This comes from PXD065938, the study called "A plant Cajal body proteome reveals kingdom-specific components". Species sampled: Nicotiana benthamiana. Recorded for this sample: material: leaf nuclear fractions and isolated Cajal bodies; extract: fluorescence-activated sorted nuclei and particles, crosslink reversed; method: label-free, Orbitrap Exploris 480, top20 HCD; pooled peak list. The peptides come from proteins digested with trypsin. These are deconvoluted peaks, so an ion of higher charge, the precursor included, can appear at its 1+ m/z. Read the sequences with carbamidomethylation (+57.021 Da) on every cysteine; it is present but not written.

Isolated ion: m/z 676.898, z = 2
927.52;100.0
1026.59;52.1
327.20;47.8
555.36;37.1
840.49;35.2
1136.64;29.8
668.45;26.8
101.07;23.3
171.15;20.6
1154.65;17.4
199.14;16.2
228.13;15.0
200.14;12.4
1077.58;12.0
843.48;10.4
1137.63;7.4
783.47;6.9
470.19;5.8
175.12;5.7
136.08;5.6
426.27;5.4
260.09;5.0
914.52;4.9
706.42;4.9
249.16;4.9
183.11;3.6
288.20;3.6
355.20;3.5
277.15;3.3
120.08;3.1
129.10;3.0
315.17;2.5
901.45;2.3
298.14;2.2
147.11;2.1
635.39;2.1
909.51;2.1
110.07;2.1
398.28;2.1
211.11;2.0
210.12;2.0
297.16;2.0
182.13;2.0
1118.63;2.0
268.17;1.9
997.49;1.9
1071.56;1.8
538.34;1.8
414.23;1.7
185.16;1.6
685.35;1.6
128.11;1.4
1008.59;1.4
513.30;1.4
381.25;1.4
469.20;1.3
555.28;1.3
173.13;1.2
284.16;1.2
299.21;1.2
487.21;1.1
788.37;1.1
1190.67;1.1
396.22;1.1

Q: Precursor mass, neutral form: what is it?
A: Evaluating 2 × (m/z − 1.00728) gives 1351.781 Da.

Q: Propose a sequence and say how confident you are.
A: VVQVSGDIPAVLR, firm, 99%

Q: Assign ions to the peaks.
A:
y1	175.12
y2	288.20
y5	555.36
y6	668.45
y7	783.47
y8	840.49
y9	927.52
y10	1026.59
y11	1154.65
b2	199.14
b3	327.20
b4	426.27
b5	513.30
b7	685.35
y5-17	538.34
y9-18	909.51
y10-18	1008.59
y11-18	1136.64
y11-17	1137.63
a2	171.15
a3	299.21
a4	398.28
internal VQ-28	200.14
internal VQ	228.13
internal SGD	260.09
internal PAV	268.17
internal QVS-18	297.16
internal QVS	315.17
internal IPAV	381.25
internal VQVS	414.23
imm(Q)	101.07

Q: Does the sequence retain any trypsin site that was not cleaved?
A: Zero.

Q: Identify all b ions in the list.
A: b2, b3, b4, b5 and b7.

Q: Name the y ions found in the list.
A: y1, y2, y5, y6, y7, y8, y9, y10 and y11.